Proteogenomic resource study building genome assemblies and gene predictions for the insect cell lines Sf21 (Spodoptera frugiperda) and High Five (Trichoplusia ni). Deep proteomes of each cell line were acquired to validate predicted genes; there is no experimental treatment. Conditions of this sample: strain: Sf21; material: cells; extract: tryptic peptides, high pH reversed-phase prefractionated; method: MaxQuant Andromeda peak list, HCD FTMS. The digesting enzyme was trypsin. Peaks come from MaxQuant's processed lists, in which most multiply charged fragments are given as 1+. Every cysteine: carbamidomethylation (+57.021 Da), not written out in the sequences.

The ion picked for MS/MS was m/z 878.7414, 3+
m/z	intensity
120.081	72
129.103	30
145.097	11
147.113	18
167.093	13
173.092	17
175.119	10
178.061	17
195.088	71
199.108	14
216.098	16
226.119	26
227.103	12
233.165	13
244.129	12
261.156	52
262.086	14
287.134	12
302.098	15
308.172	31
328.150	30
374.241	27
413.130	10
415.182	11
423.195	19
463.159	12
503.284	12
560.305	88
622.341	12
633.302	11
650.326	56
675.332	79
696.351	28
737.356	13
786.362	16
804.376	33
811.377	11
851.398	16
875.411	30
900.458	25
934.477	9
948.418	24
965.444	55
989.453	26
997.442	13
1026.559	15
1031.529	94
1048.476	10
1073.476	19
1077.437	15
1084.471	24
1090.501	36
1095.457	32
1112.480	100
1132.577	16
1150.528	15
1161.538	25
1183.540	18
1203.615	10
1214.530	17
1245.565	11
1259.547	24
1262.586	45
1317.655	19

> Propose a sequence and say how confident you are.
GHLDNISNNM(ox)FITATNAEN(deam)GELNK
Est. probability: 0.99

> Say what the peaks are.
147.113: y1, 261.156: y2, 374.241: y3, 503.284: y4, 560.305: y5, 675.332: y6, 804.376: y7, 875.411: y8, 989.453: y9, 1090.501: y10, 1161.538: y11, 1262.586: y12, 195.088: b2, 308.172: b3, 423.195: b4, 650.326: b6, 737.356: b7, 851.398: b8, 965.444: b9, 1112.480: b10, 1259.547: b11, 129.103: y1-H2O, 244.129: y2-NH3, 786.362: y7-H2O, 1073.476: y10-NH3, 1245.565: y12-NH3, 633.302: b6-NH3, 948.418: b9-NH3, 1048.476: b10-CH4SO, 1095.457: b10-NH3, 167.093: a2, 145.097: TA-CO internal, 173.092: TA internal, 216.098: TN internal, 262.086: NM(ox) internal, 287.134: ATN internal, 302.098: EN(deam)G internal, 415.182: N(deam)GEL internal, 463.159: SNNM(ox) internal, 120.081: imm F